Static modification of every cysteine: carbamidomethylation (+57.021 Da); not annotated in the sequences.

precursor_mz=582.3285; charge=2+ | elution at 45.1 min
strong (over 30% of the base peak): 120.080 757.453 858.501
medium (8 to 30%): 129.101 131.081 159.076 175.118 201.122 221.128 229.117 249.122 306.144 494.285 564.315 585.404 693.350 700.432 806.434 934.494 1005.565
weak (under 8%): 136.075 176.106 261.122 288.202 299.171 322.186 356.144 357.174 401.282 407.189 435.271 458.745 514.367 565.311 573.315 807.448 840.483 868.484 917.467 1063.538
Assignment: SAFTGDALLIR
Probability correct: 90%
Elemental formula: C52H86N14O16
Monoisotopic mass: 1162.6346 Da
Error: +6.7 ppm
Bond coverage: 9 of 10
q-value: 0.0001
Protein's organism: Caenorhabditis elegans
Precursor neutral mass: 1162.642 Da
Order not shown by the fragments: S1-A2
Peak annotations:
* 120.080 = imm. F
* 131.081 = a(2)
* 159.076 = b(2)
* 175.118 = y(1)
* 221.128 = FT-CO internal
* 249.122 = FT internal
* 288.202 = y(2)
* 306.144 = b(3)
* 357.174 = GDAL internal
* 401.282 = y(3)
* 407.189 = b(4)
* 494.285 = y(9)-H2O^2
* 514.367 = y(4)
* 573.315 = p-H2O^2
* 585.404 = y(5)
* 700.432 = y(6)
* 757.453 = y(7)
* 840.483 = y(8)-H2O
* 858.501 = y(8)
* 1005.565 = y(9)

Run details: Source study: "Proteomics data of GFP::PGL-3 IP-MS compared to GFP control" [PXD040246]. The sample was sourced from Caenorhabditis elegans. Proteins were cut into peptides with trypsin. Instrument: Orbitrap Exploris 480, HCD.